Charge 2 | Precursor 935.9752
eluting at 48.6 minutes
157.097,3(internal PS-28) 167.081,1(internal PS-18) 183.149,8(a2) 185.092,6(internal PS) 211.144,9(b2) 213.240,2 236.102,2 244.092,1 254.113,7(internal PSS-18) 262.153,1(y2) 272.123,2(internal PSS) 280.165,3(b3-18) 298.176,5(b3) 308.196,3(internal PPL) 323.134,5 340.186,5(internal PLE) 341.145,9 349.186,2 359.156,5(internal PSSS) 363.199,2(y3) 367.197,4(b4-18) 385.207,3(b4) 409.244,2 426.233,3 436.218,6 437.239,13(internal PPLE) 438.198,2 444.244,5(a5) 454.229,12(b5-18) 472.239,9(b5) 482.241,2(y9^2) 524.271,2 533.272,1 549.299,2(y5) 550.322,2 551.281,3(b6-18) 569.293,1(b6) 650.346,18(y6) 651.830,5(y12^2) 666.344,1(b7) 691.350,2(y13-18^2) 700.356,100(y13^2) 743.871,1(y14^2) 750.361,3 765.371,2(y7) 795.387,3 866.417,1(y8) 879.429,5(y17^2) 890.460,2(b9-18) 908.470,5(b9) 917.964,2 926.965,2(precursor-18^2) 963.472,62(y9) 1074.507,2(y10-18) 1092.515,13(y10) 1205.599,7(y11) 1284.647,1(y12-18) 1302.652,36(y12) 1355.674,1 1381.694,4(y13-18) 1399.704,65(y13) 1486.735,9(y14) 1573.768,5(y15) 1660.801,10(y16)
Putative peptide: LPSSSPPLEPTDTSVTSR - confident
Molecular formula: C79H131N21O31
Theoretical neutral mass: 1869.9320 Da
Bonds covered: 15 of 17
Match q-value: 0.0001
Protein: Proliferation marker protein Ki-67 (Mki67, E9PVX6)
Location: 2421-2438
Order not shown by the fragments: S14-V15, S17-R18

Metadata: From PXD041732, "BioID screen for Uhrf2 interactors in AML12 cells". The material is from Mus musculus. The study asks which proteins interact with the ubiquitin ligase Uhrf2 in hepatocytes, since Uhrf2 regulates liver regeneration. AML12 cells with doxycycline-inducible Uhrf2-BioID were biotin-labelled, some also treated with the proteasome inhibitor MG-132, and biotinylated proteins were pulled down with streptavidin for mass spectrometry. Sample details: strain: AML12; material: hepatocyte cell line cells; genotype: doxycycline-inducible Uhrf2-BioID; treatment: doxycycline + MG-132; dose: doxycycline 10 ug/ml, MG-132 5 uM; medium: DMEM, 10% FBS, 1% penicillin/streptomycin, 50 uM biotin; extract: streptavidin pull-down of biotinylated proteins. The protein sample was treated with trypsin for digestion. Measured on Q Exactive HF.